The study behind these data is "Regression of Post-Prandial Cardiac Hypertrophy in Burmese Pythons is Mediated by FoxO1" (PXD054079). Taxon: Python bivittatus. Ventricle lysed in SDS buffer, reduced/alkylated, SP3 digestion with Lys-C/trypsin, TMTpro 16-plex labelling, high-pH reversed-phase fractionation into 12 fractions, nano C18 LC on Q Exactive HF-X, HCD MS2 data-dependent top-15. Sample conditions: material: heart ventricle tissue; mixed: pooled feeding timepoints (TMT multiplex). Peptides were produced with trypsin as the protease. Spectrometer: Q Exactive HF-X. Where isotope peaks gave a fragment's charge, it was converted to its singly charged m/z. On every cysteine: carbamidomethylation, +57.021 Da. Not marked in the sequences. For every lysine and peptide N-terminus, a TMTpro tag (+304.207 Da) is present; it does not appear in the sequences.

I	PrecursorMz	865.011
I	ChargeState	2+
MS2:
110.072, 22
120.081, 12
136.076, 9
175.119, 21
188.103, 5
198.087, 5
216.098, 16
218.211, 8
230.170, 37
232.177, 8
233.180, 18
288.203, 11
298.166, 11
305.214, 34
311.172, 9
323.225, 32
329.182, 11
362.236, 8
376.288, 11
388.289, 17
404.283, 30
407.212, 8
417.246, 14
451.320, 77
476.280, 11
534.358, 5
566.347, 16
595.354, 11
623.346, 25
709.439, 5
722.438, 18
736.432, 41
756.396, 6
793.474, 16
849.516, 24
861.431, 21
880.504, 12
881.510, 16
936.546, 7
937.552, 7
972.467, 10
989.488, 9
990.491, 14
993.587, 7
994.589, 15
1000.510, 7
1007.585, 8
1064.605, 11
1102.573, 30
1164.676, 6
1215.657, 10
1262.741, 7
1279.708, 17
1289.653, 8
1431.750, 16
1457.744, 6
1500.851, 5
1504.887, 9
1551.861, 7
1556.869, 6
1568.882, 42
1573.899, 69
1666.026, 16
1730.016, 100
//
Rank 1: GNFILSAGVDK
Est. probability: 99%
Alternatives: none close
Molecular formula: C66[13C]14H131N15[15N]4O22; Calculated monoisotopic mass: 1728.0067 Da; Cleavages seen: 10 of 10; Organism: Python bivittatus; Neutral mass: 1728.007 Da
Peak labels: 120.081 -> imm. F; 198.087 -> int. SAG-H2O; 216.098 -> int. SAG; 305.214 -> whole tag; 329.182 -> int. LSAG; 362.236 -> b1; 451.320 -> y1; 476.280 -> b2; 566.347 -> y2; 595.354 -> a3; 623.346 -> b3; 722.438 -> y4; 736.432 -> b4; 793.474 -> y5; 849.516 -> b5; 880.504 -> y6; 936.546 -> b6; 937.552 -> b6 M+1; 993.587 -> y7; 1007.585 -> b7; 1064.605 -> b8